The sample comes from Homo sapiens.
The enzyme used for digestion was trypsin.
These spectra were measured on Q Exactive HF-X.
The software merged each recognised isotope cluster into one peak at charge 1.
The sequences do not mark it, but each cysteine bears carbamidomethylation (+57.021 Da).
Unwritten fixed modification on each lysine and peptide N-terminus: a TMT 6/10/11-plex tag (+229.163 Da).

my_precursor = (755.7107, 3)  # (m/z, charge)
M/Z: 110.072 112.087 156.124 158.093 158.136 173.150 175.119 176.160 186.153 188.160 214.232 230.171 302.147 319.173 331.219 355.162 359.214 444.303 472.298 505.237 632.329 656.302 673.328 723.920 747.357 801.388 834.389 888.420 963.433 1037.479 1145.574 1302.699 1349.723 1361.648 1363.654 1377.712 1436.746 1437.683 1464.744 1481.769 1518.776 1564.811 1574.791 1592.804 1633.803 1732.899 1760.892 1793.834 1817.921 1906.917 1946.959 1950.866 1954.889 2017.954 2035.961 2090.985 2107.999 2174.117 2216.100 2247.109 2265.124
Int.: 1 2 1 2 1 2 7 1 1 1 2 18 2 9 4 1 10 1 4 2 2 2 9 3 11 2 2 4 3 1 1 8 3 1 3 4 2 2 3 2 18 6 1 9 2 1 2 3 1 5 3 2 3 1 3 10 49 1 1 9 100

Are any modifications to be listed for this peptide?
None.

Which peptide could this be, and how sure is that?
1. ELCDSEGKSQPAGEGSR 0.99

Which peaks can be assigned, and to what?
y1+ 175.119
y3+ 319.173
y5+ 505.237
y7+ 673.328
y8+ 801.388
y9+ 888.420
y11+ 1302.699
y13+ 1518.776
y14+ 1633.803
y15+ 1793.834
y16+ 1906.917
b1+ 359.214
b2+ 472.298
b3+ 632.329
b4+ 747.357
b5+ 834.389
b6+ 963.433
b8+ 1377.712
b9+ 1464.744
b10+ 1592.804
b12+ 1760.892
b13+ 1817.921
b14+ 1946.959
y1-NH3+ 158.093
y3-NH3+ 302.147
y7-NH3+ 656.302
b10-H2O+ 1574.791
a1+ 331.219
a2+ 444.303
a8+ 1349.723
a9+ 1436.746
a10+ 1564.811
a12+ 1732.899
precursor+ 2265.124
internal PAGE 355.162
imm(R-NH3) 112.087
cleaved tag 230.171

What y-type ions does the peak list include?
y1, y3, y5, y7, y8, y9, y11, y13, y14, y15 and y16.

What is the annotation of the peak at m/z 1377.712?
m/z 1377.712 corresponds to b8+, i.e. the first 8 residues (ELCDSEGK), charge 1+.